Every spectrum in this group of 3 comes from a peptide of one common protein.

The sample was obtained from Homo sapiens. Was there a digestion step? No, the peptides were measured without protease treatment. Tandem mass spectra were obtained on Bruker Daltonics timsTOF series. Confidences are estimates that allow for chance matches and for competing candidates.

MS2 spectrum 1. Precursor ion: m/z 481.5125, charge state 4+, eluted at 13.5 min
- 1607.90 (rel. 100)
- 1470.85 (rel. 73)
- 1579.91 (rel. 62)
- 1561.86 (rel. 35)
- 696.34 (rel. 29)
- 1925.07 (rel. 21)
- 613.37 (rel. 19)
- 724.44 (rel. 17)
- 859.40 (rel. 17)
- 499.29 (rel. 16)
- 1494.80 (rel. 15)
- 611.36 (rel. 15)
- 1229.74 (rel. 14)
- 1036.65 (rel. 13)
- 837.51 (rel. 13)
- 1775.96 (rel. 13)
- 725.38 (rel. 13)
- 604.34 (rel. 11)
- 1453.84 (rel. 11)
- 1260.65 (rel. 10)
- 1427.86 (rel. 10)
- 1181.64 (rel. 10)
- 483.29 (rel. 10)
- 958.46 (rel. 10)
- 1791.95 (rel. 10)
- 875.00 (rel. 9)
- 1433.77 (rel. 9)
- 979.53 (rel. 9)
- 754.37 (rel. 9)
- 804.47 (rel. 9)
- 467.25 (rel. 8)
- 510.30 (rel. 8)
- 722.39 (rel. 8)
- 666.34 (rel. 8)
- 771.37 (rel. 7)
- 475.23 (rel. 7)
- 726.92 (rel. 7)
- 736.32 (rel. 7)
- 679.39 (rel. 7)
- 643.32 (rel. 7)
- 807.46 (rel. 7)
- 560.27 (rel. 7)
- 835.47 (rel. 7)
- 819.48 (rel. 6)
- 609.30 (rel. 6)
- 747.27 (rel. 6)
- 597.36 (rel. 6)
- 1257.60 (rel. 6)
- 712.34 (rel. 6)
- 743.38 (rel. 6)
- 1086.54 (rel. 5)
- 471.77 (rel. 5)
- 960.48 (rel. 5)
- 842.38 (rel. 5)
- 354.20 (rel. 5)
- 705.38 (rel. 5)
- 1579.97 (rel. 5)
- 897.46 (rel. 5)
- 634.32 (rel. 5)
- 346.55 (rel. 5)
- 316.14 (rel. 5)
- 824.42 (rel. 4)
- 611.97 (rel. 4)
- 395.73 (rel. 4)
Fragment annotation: 316.14 [y3 +PAE], 609.30 [y5 +RH], 696.34 [y6 +S], 859.40 [y7 +Y], 958.46 [y8 +V], 1086.54 [y9 +Q], 499.29 [b4], 724.44 [b6 +PK], 837.51 [b7 +I], 483.29 [b8²⁺ +Q], 1470.85 [b12], 1607.90 [b13 +H], 804.47 [b13²⁺], 1775.96 [b15 +PA], 842.38 [y7-NH3], 1791.95 [y15-H2O], 354.20 [b6-NH3²⁺], 1453.84 [b12-NH3], 726.92 [b12-H2O²⁺], 1579.91 [a13]
Peptide call: IQRTPKIQVYSRHPAE
ID confidence: high, 99%
Not ruled out: none in contention

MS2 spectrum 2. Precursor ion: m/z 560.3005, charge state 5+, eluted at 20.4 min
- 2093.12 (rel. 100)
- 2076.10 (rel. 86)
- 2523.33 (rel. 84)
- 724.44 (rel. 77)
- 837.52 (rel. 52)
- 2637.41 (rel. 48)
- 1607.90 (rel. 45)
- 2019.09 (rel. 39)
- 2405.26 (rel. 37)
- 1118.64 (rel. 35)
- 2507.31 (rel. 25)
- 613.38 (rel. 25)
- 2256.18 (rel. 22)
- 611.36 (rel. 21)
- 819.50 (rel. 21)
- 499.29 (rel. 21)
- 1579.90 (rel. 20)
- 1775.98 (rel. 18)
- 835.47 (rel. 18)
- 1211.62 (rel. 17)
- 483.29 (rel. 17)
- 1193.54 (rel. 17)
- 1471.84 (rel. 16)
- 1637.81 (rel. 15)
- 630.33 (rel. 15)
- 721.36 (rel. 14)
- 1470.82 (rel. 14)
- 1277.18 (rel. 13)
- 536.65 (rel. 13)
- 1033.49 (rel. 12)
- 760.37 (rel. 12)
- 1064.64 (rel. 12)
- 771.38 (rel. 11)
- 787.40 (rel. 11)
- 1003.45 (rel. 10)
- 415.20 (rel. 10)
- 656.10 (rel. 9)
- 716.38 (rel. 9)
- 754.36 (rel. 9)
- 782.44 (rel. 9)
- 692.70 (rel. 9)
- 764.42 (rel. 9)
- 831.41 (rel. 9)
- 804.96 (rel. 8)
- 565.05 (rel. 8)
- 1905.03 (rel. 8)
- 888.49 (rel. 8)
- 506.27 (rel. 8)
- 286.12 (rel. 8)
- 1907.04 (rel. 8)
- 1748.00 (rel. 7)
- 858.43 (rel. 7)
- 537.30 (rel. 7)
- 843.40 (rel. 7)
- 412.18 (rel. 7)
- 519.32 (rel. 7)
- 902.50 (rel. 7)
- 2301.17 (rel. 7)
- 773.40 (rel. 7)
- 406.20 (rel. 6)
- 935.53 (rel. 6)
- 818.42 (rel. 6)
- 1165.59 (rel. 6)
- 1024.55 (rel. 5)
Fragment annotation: 499.29 [b4], 724.44 [b6 +PK], 837.52 [b7 +I], 483.29 [b8²⁺ +Q], 1064.64 [b9 +V], 1470.82 [b12 +YSR], 1607.90 [b13 +H], 536.65 [b13³⁺], 1775.98 [b15 +PA], 888.49 [b15²⁺], 1905.03 [b16 +E], 2019.09 [b17 +N], 2076.10 [b18 +G], 692.70 [b18³⁺], 764.42 [b20³⁺ +KS], 2405.26 [b21 +N], 858.43 [y15-H2O²⁺], 819.50 [b7-H2O], 1579.90 [a13], 1748.00 [a15], 412.18 [int. PAEN], 506.27 [int. VYSR], 1471.84 [b12 M+1]
Peptide call: IQRTPKIQVYSRHPAENGKSNFLN
ID confidence: high, 99%
Not ruled out: none in contention

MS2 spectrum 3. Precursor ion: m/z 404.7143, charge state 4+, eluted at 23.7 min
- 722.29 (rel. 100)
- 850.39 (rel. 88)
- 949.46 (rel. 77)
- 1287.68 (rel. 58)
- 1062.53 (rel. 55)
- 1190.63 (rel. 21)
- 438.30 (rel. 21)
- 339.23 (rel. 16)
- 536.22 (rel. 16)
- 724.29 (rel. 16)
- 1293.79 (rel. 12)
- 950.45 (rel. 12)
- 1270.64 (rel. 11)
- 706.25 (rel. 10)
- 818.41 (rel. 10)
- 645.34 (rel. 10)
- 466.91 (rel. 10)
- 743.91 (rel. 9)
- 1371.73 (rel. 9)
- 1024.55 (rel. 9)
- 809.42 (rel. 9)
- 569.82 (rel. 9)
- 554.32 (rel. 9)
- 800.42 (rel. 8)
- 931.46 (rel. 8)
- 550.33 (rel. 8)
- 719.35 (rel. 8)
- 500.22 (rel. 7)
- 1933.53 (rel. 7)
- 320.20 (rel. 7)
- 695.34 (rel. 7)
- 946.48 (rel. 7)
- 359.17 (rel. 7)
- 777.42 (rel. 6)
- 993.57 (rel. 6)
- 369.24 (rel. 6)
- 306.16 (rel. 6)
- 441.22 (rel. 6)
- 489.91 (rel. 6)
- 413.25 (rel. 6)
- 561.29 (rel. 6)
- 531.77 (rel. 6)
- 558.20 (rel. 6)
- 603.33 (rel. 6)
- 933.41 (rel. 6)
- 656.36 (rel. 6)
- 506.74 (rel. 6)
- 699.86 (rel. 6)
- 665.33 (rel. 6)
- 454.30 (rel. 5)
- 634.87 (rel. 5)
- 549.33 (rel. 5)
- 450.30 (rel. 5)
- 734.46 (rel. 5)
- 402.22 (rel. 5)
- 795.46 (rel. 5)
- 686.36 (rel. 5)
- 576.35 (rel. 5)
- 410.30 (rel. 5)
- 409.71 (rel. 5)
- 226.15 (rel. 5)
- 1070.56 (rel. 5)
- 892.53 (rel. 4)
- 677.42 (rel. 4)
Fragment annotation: 536.22 [y4], 722.29 [y5 +W], 850.39 [y6 +K], 949.46 [y7 +V], 1062.53 [y8 +I], 531.77 [y8²⁺], 1190.63 [y9 +K], 1287.68 [y10 +P], 554.32 [b5], 931.46 [y7-H2O], 1270.64 [y10-NH3], 699.86 [y11-NH3²⁺], 226.15 [int. PK], 438.30 [int. PKIV], 950.45 [y7 M+1]
Peptide call: LSQPKIVKWDRDM
ID confidence: fairly high, 90%
Not ruled out: none in contention

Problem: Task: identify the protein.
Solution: Beta-2-microglobulin (B2M, P61769).

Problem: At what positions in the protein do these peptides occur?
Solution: IQRTPKIQVYSRHPAE (21-36), IQRTPKIQVYSRHPAENGKSNFLN (21-44), LSQPKIVKWDRDM (107-119).

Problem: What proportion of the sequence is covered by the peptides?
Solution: In residues: 37 of 119, or 31%.